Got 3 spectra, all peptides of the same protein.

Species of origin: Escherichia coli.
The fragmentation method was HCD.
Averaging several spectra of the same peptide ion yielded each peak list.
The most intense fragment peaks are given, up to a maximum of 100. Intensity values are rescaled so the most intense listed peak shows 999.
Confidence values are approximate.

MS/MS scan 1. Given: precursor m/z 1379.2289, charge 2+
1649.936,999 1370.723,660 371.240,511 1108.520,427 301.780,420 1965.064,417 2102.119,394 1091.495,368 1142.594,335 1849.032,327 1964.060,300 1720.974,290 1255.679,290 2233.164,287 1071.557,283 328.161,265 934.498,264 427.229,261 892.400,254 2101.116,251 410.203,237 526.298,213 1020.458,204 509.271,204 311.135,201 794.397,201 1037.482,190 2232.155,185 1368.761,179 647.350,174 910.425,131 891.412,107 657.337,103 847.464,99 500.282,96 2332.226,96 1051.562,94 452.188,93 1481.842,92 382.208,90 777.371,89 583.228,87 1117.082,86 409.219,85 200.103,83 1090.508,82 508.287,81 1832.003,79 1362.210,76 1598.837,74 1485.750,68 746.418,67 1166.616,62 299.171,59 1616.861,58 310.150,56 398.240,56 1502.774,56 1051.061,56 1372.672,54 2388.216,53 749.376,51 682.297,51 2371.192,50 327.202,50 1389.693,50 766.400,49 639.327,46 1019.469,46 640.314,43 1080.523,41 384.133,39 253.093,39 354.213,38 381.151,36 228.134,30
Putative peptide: QAQVVMHDQAPALIIAHSTVFEPVR
Assignment confidence: 0.99
Competing matches: none
Annotation: 200.103 [b2+]; 228.134 [internal-QV]; 253.093 [internal-HD]; 299.171 [internal-AQV]; 310.150 [b3-H2O+]; 311.135 [b3-NH3+]; 327.202 [internal-QVV]; 328.161 [b3+]; 354.213 [y3-NH3+]; 371.240 [y3+]; 381.151 [internal-HDQ]; 384.133 [internal-MHD]; 398.240 [internal-AQVV]; 409.219 [b4-H2O+]; 410.203 [b4-NH3+]; 427.229 [b4+]; 452.188 [internal-HDQA]; 500.282 [y4+]; 508.287 [b5-H2O+]; 509.271 [b5-NH3+]; 526.298 [b5+]; 639.327 [b6-H2O+]; 640.314 [b6-NH3+]; 647.350 [y5+]; 657.337 [b6+]; 746.418 [y6+]; 766.400 [a7+]; 777.371 [b7-NH3+]; 794.397 [b7+]; 847.464 [y7+]; 891.412 [b8-H2O+]; 892.400 [b8-NH3+]; 934.498 [y8+]; 1019.469 [b9-H2O+]; 1020.458 [b9-NH3+]; 1037.482 [b9+]; 1051.061 [y19++]; 1051.562 [y19++ M+1]; 1071.557 [y9+]; 1080.523 [a10+]; 1090.508 [b10-H2O+]; 1091.495 [b10-NH3+]; 1108.520 [b10+]; 1142.594 [y10+]; 1255.679 [y11+]; 1368.761 [y12+]; 1370.723 [precursor-NH3++]; 1372.672 [b13-NH3+]; 1389.693 [b13+]; 1481.842 [y13+]; 1485.750 [b14-NH3+]; 1502.774 [b14+]; 1598.837 [b15-NH3+]; 1649.936 [y15+]; 1720.974 [y16+]; 1832.003 [y17-NH3+]; 1849.032 [y17+]; 1964.060 [y18+]; 1965.064 [y18+ M+1]; 2101.116 [y19+]; 2102.119 [y19+ M+1]; 2232.155 [y20+]; 2233.164 [y20+ M+1]

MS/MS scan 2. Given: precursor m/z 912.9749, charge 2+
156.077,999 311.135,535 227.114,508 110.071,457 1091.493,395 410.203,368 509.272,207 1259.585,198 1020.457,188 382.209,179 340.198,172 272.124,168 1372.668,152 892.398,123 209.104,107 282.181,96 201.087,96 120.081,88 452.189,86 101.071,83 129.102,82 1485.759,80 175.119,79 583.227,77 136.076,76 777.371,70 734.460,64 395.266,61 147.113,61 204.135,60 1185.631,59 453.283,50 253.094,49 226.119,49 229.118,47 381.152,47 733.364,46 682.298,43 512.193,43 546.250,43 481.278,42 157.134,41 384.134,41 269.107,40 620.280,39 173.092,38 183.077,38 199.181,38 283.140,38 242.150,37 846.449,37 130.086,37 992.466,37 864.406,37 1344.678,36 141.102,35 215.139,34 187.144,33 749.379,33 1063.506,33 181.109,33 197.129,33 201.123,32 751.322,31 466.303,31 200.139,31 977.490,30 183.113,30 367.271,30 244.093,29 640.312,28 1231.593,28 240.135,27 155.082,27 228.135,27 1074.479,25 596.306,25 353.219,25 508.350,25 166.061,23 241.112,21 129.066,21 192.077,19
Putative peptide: Q(pyro)AQVVMHDQAPALIIAH
Assignment confidence: 0.99
Competing matches: none
Annotation: 101.071 [imm Q]; 110.071 [imm H]; 155.082 [a2+]; 156.077 [y1+]; 183.077 [b2+]; 200.139 [internal-QV-CO]; 209.104 [y2-H2O+]; 227.114 [y2+]; 228.135 [internal-QV]; 240.135 [internal-APA]; 241.112 [internal-MH-CO]; 244.093 [internal-DQ]; 253.094 [internal-HD]; 269.107 [internal-MH]; 282.181 [internal-PAL]; 283.140 [a3+]; 311.135 [b3+]; 340.198 [y3+]; 353.219 [internal-APAL]; 381.152 [internal-HDQ]; 382.209 [a4+]; 384.134 [internal-MHD]; 395.266 [internal-PALI]; 410.203 [b4+]; 452.189 [internal-HDQA]; 453.283 [y4+]; 481.278 [a5+]; 508.350 [internal-PALII]; 509.272 [b5+]; 512.193 [internal-MHDQ]; 546.250 [b10++]; 640.312 [b6+]; 734.460 [y7+]; 749.379 [a7+]; 777.371 [b7+]; 864.406 [a8+]; 892.398 [b8+]; 992.466 [a9+]; 1020.457 [b9+]; 1063.506 [a10+]; 1091.493 [b10+]; 1185.631 [y11+]; 1231.593 [a12+]; 1259.585 [b12+]; 1344.678 [a13+]; 1372.668 [b13+]; 1485.759 [b14+]

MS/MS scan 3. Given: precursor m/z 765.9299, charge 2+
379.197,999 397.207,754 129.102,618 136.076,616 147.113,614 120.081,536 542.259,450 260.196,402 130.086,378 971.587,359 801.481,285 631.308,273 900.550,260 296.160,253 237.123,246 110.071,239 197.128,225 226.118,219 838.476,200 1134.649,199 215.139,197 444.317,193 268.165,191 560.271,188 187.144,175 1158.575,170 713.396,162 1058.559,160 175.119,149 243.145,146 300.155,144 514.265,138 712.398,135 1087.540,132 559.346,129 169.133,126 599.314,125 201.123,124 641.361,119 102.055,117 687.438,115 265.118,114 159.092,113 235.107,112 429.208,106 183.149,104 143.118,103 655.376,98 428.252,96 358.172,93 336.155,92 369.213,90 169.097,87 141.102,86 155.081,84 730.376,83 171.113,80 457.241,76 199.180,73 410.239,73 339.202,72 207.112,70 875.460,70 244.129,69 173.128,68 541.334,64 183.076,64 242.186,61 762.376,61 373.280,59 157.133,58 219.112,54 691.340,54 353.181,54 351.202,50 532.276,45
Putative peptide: Q(pyro)ALTYAVNKDAIIK
Assignment confidence: 0.99
Competing matches: none
Annotation: 129.102 [y1-H2O+]; 130.086 [y1-NH3+]; 136.076 [imm Y]; 143.118 [internal-AV-CO]; 147.113 [y1+]; 155.081 [a2+]; 171.113 [internal-AV]; 183.076 [b2+]; 187.144 [internal-LT-CO]; 197.128 [internal-LT-H2O]; 207.112 [internal-YA-CO]; 215.139 [internal-LT]; 235.107 [internal-YA]; 237.123 [internal-TY-CO]; 242.186 [y2-H2O+]; 243.145 [internal-NK]; 244.129 [internal-KD]; 260.196 [y2+]; 265.118 [internal-TY]; 268.165 [a3+]; 296.160 [b3+]; 300.155 [internal-DAI]; 336.155 [internal-TYA]; 358.172 [internal-NKD]; 369.213 [a4+]; 373.280 [y3+]; 379.197 [b4-H2O+]; 397.207 [b4+]; 428.252 [internal-KDAI]; 429.208 [internal-NKDA]; 444.317 [y4+]; 457.241 [internal-VNKD]; 532.276 [a5+]; 541.334 [y5-H2O+]; 542.259 [b5-H2O+]; 559.346 [y5+]; 560.271 [b5+]; 631.308 [b6+]; 687.438 [y6+]; 730.376 [b7+]; 801.481 [y7+]; 900.550 [y8+]; 971.587 [y9+]; 1087.540 [b10+]; 1134.649 [y10+]; 1158.575 [b11+]

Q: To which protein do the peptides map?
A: Dipeptide-binding protein (dppA, P23847).

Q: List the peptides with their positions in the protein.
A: QALTYAVNKDAIIK (311-324), QAQVVMHDQAPALIIAH (489-505), QAQVVMHDQAPALIIAHSTVFEPVR (489-513).

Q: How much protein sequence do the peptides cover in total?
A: The sequence coverage is 39 of 535 residues, equal to 7%.